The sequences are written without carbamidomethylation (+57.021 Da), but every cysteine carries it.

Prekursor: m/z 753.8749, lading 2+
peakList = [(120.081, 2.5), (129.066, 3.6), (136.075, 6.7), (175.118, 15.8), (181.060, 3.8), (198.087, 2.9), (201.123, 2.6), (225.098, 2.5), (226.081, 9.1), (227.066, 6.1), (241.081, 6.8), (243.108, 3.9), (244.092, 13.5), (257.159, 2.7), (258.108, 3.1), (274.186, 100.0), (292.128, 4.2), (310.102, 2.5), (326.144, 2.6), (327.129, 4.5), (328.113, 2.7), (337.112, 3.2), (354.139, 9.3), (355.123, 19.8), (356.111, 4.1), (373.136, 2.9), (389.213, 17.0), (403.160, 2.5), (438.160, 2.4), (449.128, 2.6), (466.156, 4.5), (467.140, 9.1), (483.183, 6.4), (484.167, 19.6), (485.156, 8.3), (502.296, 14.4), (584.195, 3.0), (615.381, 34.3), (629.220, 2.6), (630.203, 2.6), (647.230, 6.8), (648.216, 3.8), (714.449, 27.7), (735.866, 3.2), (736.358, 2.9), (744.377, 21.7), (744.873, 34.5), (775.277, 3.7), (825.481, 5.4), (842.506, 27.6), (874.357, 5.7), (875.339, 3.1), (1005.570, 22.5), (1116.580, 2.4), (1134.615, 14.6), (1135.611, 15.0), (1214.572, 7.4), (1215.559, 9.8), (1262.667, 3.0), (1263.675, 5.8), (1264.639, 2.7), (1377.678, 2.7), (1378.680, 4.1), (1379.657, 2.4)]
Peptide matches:
  QN[Deamidated]Q[Deamidated]EYQVLLDVR, probability 99%
Mods: deamidation on N2 and deamidation on Q3 | Calculated mass: 1505.7362 Da | Intensity explained: 74% | Bonds covered: 11 of 11
Peak assignments: 175.118 y1; 274.186 y2; 389.213 y3; 502.296 y4; 615.381 y5; 714.449 y6; 842.506 y7; 1005.570 y8; 1134.615 y9; 1378.680 y11; 244.092 b2; 373.136 b3; 257.159 y2-NH3; 825.481 y7-NH3; 226.081 b2-H2O; 227.066 b2-NH3; 355.123 b3-H2O; 356.111 b3-NH3; 484.167 b4-H2O; 647.230 b5-H2O; 648.216 b5-NH3; 874.357 b7-H2O; 875.339 b7-NH3; 1215.559 b10-H2O; 744.873 parent-H2O^2+; 292.128 internal YQ; 136.075 imm. Y; 1135.611 y9 13C

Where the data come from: organism=Homo sapiens. Cleavage enzyme: trypsin. Fragmentation by HCD; spectra measured on Q Exactive.